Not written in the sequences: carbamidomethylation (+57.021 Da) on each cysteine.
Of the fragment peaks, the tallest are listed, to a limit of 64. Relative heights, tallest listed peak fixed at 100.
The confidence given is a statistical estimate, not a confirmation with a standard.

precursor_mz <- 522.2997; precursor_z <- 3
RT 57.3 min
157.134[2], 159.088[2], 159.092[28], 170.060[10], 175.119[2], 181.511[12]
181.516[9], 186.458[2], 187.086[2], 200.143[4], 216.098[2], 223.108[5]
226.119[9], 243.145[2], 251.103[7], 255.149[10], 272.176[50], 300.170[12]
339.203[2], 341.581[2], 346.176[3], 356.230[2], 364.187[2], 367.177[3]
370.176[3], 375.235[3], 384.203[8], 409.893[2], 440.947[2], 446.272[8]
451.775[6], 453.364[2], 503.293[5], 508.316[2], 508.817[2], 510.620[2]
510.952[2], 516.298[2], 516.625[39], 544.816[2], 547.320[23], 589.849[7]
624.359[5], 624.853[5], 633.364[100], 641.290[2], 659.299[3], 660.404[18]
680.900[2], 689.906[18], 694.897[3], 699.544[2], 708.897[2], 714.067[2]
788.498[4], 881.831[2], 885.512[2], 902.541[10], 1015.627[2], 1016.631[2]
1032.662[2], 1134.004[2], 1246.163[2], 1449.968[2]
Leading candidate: WISYLNKLTAVTR [secure, 99%]
PTMs: none; Formula: C73H117N19O19; Matched intensity: 76%; Cleavages seen: 11 of 12; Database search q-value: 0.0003; Species: Chlamydomonas reinhardtii; Measured neutral mass: 1563.877 Da; Residues the ladder does not order: V11-T12
Explained peaks:
mz,ion
159.092,imm W
175.119,y1
223.108,internal SY-CO
243.145,internal NK
251.103,internal SY
272.176,a2
300.170,b2
346.176,internal ISY-H2O
356.230,internal LNK
364.187,internal ISY
375.235,y3
446.272,y4
451.775,y8²⁺
508.316,y9²⁺
508.817,y9²⁺ M+1
516.298,prec-H2O³⁺
516.625,prec-NH3³⁺
547.320,y5
589.849,y10²⁺
624.359,y11-H2O²⁺
624.853,y11-NH3²⁺
633.364,y11²⁺
660.404,y6
680.900,y12-H2O²⁺
689.906,y12²⁺
788.498,y7
885.512,y8-NH3
902.541,y8
1015.627,y9
1016.631,y9 M+1

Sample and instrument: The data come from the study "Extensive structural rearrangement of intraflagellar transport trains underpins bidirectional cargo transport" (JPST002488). Species: Chlamydomonas reinhardtii. Deciliated cilia cross-linked in situ with 1 mM DSSO, acetone precipitated, reduced, alkylated, digested with trypsin/LysC, C18 desalted, fractionated by Superdex 30 size exclusion chromatography; Orbitrap Eclipse LC-MS with FAIMS at several compensation voltages. Conditions of this sample: strain: CC-4422 (dhc1b-3, mt+); genotype: dhc1b-3 temperature-sensitive dynein-2 heavy chain mutant; material: cilia; treatment: 34 °C for 10 hours, in situ DSSO cross-linking; medium: Tris-acetate-phosphate (TAP); extract: DSSO cross-linked peptides, size exclusion chromatography fraction; fraction: SEC B12. The sample was digested using trypsin. Run on Orbitrap Eclipse.